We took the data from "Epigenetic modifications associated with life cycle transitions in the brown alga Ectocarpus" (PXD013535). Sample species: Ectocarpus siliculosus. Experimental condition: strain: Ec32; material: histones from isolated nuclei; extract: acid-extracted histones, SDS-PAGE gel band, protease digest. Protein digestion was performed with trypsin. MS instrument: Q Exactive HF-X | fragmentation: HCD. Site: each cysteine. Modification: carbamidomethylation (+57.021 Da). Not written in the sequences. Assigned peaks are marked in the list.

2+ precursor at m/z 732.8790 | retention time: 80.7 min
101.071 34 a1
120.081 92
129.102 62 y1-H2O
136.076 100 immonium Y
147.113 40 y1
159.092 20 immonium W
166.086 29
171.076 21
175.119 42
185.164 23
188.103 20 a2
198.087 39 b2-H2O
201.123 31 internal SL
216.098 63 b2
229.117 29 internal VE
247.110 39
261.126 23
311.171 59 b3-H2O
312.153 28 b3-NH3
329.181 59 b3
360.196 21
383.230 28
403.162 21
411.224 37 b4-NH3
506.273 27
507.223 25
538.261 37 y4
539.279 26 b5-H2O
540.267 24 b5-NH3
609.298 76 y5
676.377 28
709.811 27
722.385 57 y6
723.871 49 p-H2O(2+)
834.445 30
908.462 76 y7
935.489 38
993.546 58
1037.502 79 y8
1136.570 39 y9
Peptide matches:
1) QSLVEWIANNYK 99%
Modified residues: none
Error: +1.8 ppm
Bond coverage: 8 of 11
Protein match: Eukaryotic peptide chain release factor subunit 1 (eRF1, D7FIB3)
Position in protein: 376-387
Organism: Ectocarpus siliculosus
Precursor neutral mass: 1463.743 Da